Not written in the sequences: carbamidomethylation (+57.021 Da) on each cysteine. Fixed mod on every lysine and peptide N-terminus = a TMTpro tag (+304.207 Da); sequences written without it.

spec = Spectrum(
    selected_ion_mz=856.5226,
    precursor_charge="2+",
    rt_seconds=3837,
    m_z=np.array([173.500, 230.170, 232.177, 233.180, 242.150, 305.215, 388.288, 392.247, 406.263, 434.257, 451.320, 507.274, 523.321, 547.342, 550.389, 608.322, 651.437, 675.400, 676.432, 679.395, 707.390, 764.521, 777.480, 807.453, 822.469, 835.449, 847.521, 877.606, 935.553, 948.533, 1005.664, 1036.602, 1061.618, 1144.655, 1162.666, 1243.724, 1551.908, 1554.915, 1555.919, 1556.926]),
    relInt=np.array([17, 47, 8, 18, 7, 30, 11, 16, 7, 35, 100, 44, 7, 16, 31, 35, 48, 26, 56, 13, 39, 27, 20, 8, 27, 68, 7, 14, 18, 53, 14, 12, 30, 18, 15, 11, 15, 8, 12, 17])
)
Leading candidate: SDTVQLLTVK
Confidence: very high
Formula: C64[13C]14H136N14[15N]4O23 | Monoisotopic mass: 1711.0377 Da | Precursor error: -4.1 ppm | Matched intensity: 62% | Bonds covered: 9 of 9 | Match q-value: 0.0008
Assignments: 451.320 y1; 835.449 b5; 948.533 b6; 651.437 y3; 507.274 b2; 707.390 b4; 608.322 b3; 550.389 y2; 1061.618 b7; 305.215 intact tag; 764.521 y4; 1144.655 b8-H2O; 392.247 b1; 1162.666 b8; 1005.664 y6; 877.606 y5; 679.395 a4; 1243.724 b9-H2O; 807.453 a5; 242.150 QL internal; 847.521 prec-H2O(2+)

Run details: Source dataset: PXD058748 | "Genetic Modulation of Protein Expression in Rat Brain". Material from Rattus norvegicus was analysed. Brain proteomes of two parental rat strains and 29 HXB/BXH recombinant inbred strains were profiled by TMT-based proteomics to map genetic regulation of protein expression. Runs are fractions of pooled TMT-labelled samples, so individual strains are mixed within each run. The sample: material: whole brain. Proteins were subjected to digestion with trypsin. Note that the data were acquired on Orbitrap Fusion with HCD fragmentation.